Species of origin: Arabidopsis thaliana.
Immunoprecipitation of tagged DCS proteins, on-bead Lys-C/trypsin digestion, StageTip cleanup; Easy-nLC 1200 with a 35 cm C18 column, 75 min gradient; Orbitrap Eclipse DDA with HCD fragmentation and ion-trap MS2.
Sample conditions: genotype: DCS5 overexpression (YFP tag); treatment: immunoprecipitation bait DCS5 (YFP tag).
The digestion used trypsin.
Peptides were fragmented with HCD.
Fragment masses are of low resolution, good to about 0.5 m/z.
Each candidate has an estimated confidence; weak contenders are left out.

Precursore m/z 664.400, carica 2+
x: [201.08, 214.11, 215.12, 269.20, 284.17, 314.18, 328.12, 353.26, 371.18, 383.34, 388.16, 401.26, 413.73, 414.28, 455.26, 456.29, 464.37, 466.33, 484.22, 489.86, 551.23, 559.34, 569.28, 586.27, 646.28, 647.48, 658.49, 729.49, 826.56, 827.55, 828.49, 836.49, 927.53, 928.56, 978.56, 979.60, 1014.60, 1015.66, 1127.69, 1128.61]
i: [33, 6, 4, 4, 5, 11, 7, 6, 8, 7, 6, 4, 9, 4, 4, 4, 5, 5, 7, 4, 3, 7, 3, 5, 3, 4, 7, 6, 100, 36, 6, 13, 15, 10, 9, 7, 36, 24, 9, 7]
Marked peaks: 201.08 = b2+, 314.18 = b3+, 413.73 = y8++, 464.37 = y9++, 484.22 = b5-H2O+, 559.34 = y5+, 658.49 = y6+, 729.49 = y7+, 826.56 = y8+, 827.55 = y8+ 13C, 927.53 = y9+ or b10+, 1014.60 = y10+, 1015.66 = y10+ 13C, 1127.69 = y11+, 1128.61 = y11+ 13C
Likeliest peptide: SLLSTPAVSAIIR
Match confidence: 0.99
Other contenders: nothing close
PTMs: none
Molecular formula: C59H106N16O18
Calculated monoisotopic mass: 1326.7871 Da
Matched intensity: 69%
Precursor neutral mass: 1326.785 Da
Specificity: one end was not made by the enzyme